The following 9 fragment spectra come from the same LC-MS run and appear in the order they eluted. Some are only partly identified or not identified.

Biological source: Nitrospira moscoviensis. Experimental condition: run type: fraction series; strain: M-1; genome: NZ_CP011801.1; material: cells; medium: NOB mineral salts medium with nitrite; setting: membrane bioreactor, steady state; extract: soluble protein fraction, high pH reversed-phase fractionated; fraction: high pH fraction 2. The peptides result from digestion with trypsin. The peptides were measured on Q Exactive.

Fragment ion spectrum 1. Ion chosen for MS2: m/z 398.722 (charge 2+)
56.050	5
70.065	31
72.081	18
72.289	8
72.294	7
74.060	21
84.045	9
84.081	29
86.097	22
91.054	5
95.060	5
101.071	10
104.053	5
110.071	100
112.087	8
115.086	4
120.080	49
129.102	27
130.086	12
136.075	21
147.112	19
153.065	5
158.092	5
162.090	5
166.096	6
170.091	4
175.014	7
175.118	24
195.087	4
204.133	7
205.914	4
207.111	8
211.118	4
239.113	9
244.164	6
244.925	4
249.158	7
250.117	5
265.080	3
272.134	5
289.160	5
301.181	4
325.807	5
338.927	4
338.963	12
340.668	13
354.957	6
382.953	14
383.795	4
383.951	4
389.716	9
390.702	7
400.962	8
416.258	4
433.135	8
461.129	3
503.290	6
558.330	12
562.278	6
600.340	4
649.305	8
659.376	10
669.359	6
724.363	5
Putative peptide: HTGLVNR (toss-up, 50%)
Peak assignments: 175.118 is y1 | 289.160 is y2 | 558.330 is y5 | 659.376 is y6 | 239.113 is b2 | 158.092 is y1-17 | 272.134 is y2-17 | 211.118 is a2 | 389.716 is precursor-18(2+) | 72.081 is immonium V | 74.060 is immonium T | 86.097 is immonium L/I | 110.071 is immonium H | 112.087 is immonium R-17

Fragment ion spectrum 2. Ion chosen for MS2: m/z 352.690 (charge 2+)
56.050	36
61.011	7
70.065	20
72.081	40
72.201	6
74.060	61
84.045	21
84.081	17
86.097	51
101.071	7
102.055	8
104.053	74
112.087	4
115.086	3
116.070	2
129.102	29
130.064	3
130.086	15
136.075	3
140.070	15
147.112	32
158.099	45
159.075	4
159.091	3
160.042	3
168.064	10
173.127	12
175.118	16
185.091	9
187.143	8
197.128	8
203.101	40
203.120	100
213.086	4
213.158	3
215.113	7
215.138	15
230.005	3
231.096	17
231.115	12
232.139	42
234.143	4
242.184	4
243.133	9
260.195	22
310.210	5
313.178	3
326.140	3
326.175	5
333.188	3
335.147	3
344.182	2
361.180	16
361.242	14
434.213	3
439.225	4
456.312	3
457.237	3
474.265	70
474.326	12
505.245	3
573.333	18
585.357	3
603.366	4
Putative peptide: no reliable match

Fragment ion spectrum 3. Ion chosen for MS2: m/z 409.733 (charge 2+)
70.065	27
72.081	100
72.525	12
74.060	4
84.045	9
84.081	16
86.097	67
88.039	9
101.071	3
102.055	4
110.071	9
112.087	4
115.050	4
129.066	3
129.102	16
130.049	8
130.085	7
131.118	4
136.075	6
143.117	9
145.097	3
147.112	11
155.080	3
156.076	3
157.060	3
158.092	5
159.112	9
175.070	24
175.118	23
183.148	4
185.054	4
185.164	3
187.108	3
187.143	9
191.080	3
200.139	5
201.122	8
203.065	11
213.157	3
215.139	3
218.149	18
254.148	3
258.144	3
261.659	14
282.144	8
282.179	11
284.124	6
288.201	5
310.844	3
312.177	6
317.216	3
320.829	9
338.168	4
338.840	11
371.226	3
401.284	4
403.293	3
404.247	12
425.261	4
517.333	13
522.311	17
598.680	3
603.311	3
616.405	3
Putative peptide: DSVLSVAK (near certain, 98%)
Peak assignments: 147.112 is y1 | 218.149 is y2 | 317.216 is y3 | 404.247 is y4 | 517.333 is y5 | 616.405 is y6 | 203.065 is b2 | 129.102 is y1-18 | 130.085 is y1-17 | 200.139 is y2-18 | 201.122 is y2-17 | 185.054 is b2-18 | 284.124 is b3-18 | 88.039 is a1 | 175.070 is a2 | 159.112 is int(SV-28) | 185.164 is int(VL-28) | 187.108 is int(SV) | 213.157 is int(VL) | 258.144 is int(SVA) | 371.226 is int(LSVA) | 72.081 is immonium V | 84.081 is immonium K-17 | 86.097 is immonium L/I

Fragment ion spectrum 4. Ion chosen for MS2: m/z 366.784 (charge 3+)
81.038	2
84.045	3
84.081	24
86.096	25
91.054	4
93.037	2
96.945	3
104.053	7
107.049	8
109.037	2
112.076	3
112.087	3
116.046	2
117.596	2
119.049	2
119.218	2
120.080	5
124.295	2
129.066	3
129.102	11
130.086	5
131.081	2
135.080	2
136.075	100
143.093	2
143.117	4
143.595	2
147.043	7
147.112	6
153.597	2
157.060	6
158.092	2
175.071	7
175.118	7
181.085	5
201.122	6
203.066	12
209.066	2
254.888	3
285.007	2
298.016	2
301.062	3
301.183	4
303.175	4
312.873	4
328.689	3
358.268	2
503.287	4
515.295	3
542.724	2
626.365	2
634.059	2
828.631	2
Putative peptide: unidentified

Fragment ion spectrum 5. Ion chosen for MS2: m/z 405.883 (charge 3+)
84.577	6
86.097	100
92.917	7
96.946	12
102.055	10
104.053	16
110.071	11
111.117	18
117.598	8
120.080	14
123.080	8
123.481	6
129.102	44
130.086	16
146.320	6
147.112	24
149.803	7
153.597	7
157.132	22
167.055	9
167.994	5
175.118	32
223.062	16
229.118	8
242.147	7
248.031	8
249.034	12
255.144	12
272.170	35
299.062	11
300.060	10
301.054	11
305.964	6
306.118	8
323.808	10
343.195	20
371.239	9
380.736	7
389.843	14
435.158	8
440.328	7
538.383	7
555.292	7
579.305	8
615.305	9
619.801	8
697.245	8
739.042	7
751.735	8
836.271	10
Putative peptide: no confident match

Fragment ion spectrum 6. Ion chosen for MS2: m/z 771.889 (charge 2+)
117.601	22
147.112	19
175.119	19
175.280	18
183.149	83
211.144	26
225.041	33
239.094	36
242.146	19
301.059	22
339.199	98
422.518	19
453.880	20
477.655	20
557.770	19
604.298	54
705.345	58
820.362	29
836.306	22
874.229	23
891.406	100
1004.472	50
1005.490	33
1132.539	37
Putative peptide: no confident match

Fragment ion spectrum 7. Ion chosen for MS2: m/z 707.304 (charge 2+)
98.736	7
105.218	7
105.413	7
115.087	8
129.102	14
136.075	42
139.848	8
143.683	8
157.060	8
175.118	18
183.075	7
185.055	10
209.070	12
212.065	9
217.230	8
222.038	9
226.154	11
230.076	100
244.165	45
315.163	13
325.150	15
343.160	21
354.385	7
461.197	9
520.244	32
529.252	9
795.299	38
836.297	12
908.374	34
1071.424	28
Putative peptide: unknown

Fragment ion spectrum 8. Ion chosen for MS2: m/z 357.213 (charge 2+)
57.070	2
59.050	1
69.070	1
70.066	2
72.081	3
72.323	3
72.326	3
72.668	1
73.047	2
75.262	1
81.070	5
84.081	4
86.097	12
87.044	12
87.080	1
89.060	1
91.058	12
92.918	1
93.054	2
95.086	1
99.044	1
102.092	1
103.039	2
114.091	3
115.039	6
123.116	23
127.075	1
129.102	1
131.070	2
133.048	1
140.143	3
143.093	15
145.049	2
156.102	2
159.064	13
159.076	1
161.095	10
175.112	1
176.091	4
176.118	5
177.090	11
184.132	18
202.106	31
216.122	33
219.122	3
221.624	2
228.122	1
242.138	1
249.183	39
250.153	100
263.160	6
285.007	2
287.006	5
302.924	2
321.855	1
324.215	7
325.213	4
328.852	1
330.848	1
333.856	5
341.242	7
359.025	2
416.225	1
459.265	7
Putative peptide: not identified

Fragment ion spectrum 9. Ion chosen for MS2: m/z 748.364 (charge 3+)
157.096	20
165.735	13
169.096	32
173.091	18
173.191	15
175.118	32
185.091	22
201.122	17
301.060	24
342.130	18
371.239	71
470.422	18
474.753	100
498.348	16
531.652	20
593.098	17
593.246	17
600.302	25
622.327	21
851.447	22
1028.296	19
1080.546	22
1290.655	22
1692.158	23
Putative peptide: no peptide assigned